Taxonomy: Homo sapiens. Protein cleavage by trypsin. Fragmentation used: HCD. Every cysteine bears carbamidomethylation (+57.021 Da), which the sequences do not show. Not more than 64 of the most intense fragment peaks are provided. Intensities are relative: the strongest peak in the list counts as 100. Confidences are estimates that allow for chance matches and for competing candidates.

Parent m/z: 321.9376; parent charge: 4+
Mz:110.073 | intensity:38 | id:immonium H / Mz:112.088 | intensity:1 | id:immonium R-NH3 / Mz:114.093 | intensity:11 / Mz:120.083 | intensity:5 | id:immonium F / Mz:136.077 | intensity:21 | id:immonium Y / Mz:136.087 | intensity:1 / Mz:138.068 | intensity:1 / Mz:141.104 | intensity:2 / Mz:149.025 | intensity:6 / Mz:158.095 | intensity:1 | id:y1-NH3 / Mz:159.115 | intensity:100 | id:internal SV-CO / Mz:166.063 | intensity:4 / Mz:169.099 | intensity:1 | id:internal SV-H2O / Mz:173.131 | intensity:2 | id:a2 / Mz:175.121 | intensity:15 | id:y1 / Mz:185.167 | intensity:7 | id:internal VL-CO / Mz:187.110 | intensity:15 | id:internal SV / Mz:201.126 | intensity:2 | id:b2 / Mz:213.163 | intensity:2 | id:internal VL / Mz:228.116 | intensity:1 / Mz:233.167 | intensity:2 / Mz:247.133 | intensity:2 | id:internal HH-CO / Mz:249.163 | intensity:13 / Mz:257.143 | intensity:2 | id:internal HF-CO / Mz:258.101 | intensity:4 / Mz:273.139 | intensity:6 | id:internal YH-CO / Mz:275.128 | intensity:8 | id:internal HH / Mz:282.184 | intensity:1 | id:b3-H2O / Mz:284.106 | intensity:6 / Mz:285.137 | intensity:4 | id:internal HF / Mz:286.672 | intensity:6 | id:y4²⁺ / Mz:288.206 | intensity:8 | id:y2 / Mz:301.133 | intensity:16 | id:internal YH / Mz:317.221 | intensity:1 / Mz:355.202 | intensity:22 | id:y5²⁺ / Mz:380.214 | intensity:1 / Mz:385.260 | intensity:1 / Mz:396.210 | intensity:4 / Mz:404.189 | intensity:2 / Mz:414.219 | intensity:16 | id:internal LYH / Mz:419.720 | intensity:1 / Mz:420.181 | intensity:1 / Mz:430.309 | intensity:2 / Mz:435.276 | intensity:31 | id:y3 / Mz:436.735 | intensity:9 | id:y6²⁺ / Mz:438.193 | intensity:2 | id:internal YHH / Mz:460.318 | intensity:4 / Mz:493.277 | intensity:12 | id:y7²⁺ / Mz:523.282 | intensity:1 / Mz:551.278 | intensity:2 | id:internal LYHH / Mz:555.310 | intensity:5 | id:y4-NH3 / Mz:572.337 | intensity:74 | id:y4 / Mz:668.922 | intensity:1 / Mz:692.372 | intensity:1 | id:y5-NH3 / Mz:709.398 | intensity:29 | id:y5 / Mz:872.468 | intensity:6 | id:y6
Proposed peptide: LSVLYHHFIR
Probability: 99%
Other candidates: nothing close
Molecular formula: C62H93N17O13
Calculated monoisotopic mass: 1283.7139 Da
Precursor error: +5.8 ppm
Matched intensity: 87%
Species: Homo sapiens
Neutral mass: 1283.721 Da